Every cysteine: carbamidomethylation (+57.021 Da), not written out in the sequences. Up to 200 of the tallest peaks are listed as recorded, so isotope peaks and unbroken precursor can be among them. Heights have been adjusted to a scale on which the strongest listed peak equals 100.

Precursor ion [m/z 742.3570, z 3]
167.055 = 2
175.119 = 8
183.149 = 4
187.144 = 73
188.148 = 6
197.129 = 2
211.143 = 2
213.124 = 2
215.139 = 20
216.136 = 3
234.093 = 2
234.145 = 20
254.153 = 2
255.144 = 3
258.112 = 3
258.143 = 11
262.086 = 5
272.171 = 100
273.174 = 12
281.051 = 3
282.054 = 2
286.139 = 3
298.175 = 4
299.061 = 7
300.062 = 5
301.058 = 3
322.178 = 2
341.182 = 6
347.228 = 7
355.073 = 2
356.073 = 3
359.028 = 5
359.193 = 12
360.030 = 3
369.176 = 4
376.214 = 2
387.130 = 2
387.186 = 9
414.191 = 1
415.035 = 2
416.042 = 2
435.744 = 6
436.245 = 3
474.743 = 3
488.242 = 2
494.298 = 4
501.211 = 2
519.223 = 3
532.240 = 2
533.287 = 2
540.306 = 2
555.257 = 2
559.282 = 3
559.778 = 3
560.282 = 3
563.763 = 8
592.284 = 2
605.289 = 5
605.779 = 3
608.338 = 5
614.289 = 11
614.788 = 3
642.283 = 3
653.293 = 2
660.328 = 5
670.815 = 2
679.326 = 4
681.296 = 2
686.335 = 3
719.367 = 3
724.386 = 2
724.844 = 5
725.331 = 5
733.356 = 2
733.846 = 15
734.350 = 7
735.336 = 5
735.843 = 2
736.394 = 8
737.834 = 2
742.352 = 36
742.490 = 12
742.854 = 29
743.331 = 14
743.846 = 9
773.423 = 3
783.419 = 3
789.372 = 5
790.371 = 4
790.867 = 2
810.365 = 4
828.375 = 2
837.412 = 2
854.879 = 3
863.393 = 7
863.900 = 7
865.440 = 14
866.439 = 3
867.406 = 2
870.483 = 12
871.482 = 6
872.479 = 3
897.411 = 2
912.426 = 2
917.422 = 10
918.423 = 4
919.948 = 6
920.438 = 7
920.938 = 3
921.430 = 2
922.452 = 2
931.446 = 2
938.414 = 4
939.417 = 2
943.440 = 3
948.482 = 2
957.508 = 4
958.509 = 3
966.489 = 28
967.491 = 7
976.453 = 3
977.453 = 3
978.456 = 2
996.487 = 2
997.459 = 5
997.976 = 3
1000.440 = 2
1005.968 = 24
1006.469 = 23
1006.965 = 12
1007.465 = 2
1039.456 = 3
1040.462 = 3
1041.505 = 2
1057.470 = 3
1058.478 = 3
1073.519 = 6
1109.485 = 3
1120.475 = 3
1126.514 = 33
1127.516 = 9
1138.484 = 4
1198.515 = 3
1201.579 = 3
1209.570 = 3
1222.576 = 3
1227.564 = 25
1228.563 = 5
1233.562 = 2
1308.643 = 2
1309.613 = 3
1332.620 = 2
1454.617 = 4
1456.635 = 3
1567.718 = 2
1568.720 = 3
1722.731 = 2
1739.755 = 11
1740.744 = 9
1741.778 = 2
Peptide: TLGDIGAQHMQGVQETATDPR
Confidence in the match: 99%
Modified residues: none | Mass error: -2.3 ppm | Bond coverage: 15 of 20 | Observed mass: 2224.049 Da | Residues whose order the peaks leave open: T1-L2, G3-D4, G6-Q8, T18-D19
Annotation:
272.171 → y2
187.144 → a2
742.352 → precursor+++
1005.968 → y19++
1006.469 → y19++ iso1
215.139 → b2
1006.965 → y19++ iso2
359.193 → a4
273.174 → y2 iso1
917.422 → y8
387.186 → b4
175.119 → y1
863.900 → y16++ iso1
863.393 → y16++
188.148 → a2 iso1
1073.519 → y10
735.336 → y13++
660.328 → y6
789.372 → y7
605.289 → b12++
997.459 → y19-NH3++
918.423 → y8 iso1
790.371 → y7 iso1
369.176 → b4-H2O
1209.570 → b12
1201.579 → y11
286.139 → internal LGD
977.453 → b19++
255.144 → y2-NH3
559.282 → y5
854.879 → y16-NH3++
1308.643 → b13
254.153 → b3-H2O
735.843 → y13++ iso1
1332.620 → y12
1007.465 → y19++ iso3
488.242 → y4
197.129 → b2-H2O
592.284 → y11-H2O++
Probable second peptide in the scan: GAQADHFTQTPLSPGSQVQVR, charge 3, m/z 742.04; its peaks: y7 773.423, y8 870.483, y9 957.508, b10 1057.470

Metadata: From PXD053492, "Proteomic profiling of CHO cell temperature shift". The analysed material came from Cricetulus griseus. Protease for the digest: trypsin. MS2 spectra: HCD, acquired on Orbitrap Eclipse.